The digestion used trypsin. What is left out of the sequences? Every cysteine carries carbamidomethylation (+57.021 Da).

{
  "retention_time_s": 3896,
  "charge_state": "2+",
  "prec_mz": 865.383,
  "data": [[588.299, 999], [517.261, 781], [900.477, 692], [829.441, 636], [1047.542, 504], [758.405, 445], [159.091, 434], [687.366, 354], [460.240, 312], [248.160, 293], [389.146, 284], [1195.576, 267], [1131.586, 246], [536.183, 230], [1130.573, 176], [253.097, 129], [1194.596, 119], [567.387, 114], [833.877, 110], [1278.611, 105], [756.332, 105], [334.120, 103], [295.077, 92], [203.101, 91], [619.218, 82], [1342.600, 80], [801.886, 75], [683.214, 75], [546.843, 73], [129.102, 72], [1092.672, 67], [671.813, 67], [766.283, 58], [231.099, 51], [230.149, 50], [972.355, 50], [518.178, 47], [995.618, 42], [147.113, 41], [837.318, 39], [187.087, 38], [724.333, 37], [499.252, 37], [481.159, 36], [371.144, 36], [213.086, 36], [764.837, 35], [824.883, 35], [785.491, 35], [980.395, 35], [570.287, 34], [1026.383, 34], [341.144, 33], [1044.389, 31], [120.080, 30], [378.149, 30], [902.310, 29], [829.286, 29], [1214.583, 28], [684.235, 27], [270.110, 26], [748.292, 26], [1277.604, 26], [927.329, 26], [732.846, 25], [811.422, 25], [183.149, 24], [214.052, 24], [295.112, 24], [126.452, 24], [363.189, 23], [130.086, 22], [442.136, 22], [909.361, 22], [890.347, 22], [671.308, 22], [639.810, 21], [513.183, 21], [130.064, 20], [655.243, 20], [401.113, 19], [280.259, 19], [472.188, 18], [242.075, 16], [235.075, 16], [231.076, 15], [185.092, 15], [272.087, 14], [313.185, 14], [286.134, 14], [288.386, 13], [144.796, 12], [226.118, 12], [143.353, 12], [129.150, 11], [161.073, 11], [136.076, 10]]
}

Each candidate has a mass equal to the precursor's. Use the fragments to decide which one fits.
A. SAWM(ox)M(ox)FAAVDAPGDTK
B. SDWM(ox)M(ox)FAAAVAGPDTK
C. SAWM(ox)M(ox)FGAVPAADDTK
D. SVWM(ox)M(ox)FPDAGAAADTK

Option B.

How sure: very high, 99%
Identified fragments: 120.080 -> immonium F; 129.102 -> y1-18; 130.086 -> y1-17; 147.113 -> y1; 159.091 -> immonium W; 185.092 -> int(PD-28); 213.086 -> int(PD); 226.118 -> int(AGP); 230.149 -> y2-18; 248.160 -> y2; 270.110 -> int(GPD); 295.077 -> int(M(ox)M(ox)); 295.112 -> int(M(ox)F); 313.185 -> int(AAAV); 334.120 -> int(WM(ox)); 341.144 -> int(AGPD); 363.189 -> y3; 389.146 -> b3; 460.240 -> y4; 481.159 -> int(WM(ox)M(ox)); 499.252 -> y5-18; 513.183 -> int(M(ox)M(ox)FA); 517.261 -> y5; 518.178 -> b4-18; 536.183 -> b4; 570.287 -> y6-18; 588.299 -> y6; 619.218 -> b5-64; 671.308 -> y13^2; 683.214 -> b5; 687.366 -> y7; 758.405 -> y8; 766.283 -> b6-64; 811.422 -> y9-18; 829.441 -> y9; 837.318 -> b7-64; 900.477 -> y10; 972.355 -> b8; 1047.542 -> y11; 1194.596 -> y12